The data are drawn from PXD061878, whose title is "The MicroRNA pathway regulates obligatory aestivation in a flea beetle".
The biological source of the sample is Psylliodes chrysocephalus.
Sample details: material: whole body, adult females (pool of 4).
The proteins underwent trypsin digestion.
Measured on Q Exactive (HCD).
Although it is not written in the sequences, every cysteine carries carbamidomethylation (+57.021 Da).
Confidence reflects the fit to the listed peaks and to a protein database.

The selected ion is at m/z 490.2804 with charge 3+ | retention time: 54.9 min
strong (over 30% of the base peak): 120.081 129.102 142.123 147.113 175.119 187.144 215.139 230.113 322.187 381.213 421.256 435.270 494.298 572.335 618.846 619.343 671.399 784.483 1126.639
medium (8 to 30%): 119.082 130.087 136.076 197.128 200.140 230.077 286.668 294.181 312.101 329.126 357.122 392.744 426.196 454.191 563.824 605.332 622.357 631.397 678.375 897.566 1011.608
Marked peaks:
F immonium: 120.08
y1: 175.12
a2: 187.14
b2-18: 197.13
b2: 215.14
internal DN: 230.08
internal TQ: 230.11
y4^2: 286.67
y2: 322.19
y6^2: 392.74
y3: 435.27
y9^2: 563.82
y4: 572.34
y10-18^2: 618.85
y10-17^2: 619.34
y5: 671.40
y11^2: 678.38
y6: 784.48
y7: 897.57
y8: 1011.61
y9: 1126.64
Best match: ITQDNILVHIFR
How sure: 99%
Not ruled out: n/a
Monoisotopic mass: 1467.8198 Da; Precursor error: -0.3 ppm; Bond coverage: 11 of 11; From protein: Uncharacterized protein (PSYICH_LOCUS2143, A0A9P0CI49); Location: 97-108; Protein's organism: Psylliodes chrysocephalus; Precursor neutral mass: 1467.819 Da